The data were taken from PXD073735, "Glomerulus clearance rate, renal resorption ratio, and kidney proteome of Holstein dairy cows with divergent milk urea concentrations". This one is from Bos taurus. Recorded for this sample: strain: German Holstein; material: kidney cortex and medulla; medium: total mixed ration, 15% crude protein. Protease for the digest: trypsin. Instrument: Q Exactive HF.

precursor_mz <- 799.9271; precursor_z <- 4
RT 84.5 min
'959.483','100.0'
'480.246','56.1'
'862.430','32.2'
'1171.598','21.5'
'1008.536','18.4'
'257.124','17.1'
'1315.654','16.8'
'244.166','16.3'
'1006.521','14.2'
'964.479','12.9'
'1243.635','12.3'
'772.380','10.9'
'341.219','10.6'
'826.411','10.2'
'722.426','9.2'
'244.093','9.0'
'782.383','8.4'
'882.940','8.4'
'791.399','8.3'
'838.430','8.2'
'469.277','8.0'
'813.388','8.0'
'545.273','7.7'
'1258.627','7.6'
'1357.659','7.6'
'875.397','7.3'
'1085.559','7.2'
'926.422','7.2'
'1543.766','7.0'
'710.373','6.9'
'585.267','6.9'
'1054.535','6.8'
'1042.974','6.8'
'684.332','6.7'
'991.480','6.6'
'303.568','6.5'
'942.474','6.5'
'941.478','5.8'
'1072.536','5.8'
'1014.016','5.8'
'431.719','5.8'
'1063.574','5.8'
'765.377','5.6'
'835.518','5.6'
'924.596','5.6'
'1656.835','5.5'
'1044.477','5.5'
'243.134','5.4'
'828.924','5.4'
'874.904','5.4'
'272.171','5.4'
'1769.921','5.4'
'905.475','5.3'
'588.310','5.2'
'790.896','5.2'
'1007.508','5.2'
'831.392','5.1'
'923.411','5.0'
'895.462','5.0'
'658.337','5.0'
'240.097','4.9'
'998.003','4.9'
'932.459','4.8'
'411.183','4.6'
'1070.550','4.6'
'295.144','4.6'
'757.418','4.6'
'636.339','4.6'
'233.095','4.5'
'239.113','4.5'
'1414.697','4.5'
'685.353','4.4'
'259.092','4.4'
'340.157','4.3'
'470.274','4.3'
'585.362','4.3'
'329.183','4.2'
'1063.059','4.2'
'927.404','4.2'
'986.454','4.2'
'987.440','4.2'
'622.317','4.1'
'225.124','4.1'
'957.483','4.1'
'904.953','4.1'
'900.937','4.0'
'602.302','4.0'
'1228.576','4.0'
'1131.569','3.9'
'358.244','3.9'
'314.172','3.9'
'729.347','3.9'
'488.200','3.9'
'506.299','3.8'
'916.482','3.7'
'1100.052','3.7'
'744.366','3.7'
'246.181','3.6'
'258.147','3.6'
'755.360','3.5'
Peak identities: 959.48 y8, 480.25 y8^2+, 862.43 y7, 1006.52 b18^2+, 1243.64 y22-NH3^2+, 341.22 b3, 791.40 b7-NH3, 469.28 b4, 585.27 internal-PPENF, 684.33 internal-PPENFV, 942.47 y8-H2O M+1, 941.48 y8-H2O, 431.72 y7^2+, 765.38 y6, 998.00 b18-NH3^2+, 636.34 y5, 1063.06 b19^2+, 258.15 y2-H2O
Call: LVQQPQNM(ox)STFINRPALGILPPENFVEK
Posterior probability: 0.90
Elemental formula: C144H230N38O42S
Calculated mass: 3195.6751 Da
Error: +1.3 ppm
Share of listed intensity explained: 36%
From protein: 4-aminobutyrate aminotransferase, mitochondrial (ABAT, F1MFB7)
Protein positions: 115-142
Species: Bos taurus
Observed mass: 3195.679 Da
Order taken from the database: L1-Q3, P5-G18, N24-K28